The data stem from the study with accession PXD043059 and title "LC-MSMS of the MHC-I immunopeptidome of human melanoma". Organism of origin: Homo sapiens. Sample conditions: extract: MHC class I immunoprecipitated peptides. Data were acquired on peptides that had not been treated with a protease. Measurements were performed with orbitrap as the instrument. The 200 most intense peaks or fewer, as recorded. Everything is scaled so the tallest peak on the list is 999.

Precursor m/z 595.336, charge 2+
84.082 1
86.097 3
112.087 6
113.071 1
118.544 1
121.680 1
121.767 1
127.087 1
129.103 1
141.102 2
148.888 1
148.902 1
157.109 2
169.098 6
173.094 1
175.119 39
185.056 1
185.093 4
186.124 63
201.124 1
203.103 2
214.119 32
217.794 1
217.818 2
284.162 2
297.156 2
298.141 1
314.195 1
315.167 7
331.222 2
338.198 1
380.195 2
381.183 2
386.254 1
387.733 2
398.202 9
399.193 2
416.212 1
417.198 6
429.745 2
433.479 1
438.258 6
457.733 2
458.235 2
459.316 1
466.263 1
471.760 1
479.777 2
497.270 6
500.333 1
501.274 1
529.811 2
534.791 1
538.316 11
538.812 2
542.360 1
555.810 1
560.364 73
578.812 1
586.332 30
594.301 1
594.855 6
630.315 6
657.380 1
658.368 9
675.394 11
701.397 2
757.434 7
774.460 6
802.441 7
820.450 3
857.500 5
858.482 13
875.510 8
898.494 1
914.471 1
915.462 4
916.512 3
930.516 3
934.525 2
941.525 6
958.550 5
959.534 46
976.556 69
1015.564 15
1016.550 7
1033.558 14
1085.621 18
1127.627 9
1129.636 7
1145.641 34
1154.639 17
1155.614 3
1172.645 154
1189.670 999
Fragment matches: p 1189.670, y4 560.364, y8 976.556, a2 186.124, y8-17 959.534, y1 175.119, b2 214.119, p-18^2+ 586.332, b9 1015.564, y7-17 858.482, y5 675.394, y9^2+ 538.316, b4-18 398.202, y5-17 658.368, y7 875.510, y6-17 757.434, b3 315.167, immonium R-17 112.087, y7^2+ 438.258, internal TTVD 417.198, b5-18 497.270, y6 774.460, b6 630.315, y8-18 958.550, y7-18 857.500, y6^2+ 387.733, y7-17^2+ 429.745, b3-18 297.156, y2 331.222, b4-17 399.193, y1-18 157.109, y9^2+ isotope 538.812, y8-18^2+ 479.777, y3 459.316, y5-18 657.380, internal TKR 386.254, immonium K-17 84.082, b4 416.212, y2-17 314.195, y5^2+ 338.198, b3-17 298.141
Ranked matches:
  NVTTVDTKRR (prob. 0.99)
Modified residues: none
Formula: C48H88N18O17
Explained intensity: 81%
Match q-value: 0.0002
Source protein: Chloride intracellular channel protein 1 (CLIC1, O00299)
Protein's organism: Homo sapiens
Observed mass: 1188.657 Da